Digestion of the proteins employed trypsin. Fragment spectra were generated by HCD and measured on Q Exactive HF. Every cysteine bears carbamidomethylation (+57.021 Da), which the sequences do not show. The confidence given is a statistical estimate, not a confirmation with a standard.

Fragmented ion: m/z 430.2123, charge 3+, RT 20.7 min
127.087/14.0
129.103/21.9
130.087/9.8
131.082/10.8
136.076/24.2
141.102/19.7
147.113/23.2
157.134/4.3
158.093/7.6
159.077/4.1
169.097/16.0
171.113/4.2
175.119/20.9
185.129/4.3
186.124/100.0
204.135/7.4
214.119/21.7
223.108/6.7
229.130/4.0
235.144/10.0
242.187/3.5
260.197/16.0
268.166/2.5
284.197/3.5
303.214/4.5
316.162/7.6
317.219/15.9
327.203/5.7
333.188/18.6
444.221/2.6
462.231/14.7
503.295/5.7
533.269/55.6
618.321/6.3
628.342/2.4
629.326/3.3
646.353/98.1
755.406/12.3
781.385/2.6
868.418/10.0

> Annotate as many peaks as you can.
175.119 y1, 303.214 y2, 503.295 y4, 618.321 y5, 781.385 y6, 868.418 y7, 159.077 b2, 158.093 y1-NH3, 131.082 a2, 136.076 imm. Y

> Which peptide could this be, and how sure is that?
SAYVSYDAEKR (confidence 99%)
Likely also present: NVLAESAR, charge 2, m/z 430.24; its peaks: 214.119 b2, 327.203 b3, 333.188 y3, 462.231 y4, 533.269 y5, 646.353 y6